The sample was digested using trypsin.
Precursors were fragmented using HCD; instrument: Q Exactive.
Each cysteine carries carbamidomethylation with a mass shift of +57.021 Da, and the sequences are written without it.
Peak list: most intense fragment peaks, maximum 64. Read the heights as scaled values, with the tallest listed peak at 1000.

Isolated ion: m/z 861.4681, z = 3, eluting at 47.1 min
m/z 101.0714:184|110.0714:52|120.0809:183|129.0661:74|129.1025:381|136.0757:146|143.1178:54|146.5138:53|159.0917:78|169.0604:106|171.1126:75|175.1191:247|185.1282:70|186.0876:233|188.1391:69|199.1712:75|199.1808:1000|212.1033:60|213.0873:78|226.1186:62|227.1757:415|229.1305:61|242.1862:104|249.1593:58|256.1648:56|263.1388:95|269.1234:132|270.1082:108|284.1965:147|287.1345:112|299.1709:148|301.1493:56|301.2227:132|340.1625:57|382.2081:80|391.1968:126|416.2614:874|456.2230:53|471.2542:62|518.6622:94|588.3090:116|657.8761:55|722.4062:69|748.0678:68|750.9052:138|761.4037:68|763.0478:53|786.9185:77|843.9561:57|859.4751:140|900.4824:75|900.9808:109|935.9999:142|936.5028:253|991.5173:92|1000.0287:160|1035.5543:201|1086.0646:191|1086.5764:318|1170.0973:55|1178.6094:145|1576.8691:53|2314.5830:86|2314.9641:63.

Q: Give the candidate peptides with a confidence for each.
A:
#1 ILGQTAQANLEETGRVLSIGDGIAR, 99%

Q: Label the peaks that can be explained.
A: 101.07 [Imm-Q] | 143.12 [LG-CO internal] | 171.11 [LG internal] | 175.12 [y1] | 185.13 [IA internal] | 186.09 [GQ internal] | 199.18 [a2] | 227.18 [b2] | 229.13 [y2-NH3] | 269.12 [GQT-H2O internal] | 284.20 [b3] | 287.13 [GQT internal] | 299.17 [LGQ internal] | 301.15 [QTA internal] | 416.26 [y4] | 588.31 [y6] | 657.88 [y13(2+)] | 786.92 [y15(2+)] | 900.48 [y17(2+)] | 900.98 [y17(2+)+i] | 936.00 [y18(2+)] | 936.50 [y18(2+)+i] | 991.52 [y19-NH3(2+)] | 1000.03 [y19(2+)] | 1035.55 [y20(2+)] | 1086.06 [y21(2+)] | 1170.10 [y23-NH3(2+)] | 1178.61 [y23(2+)]

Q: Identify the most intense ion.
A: The peak at m/z 199.1808 is assigned to a2, which represents the first 2 residues (IL), charge 1+, minus CO.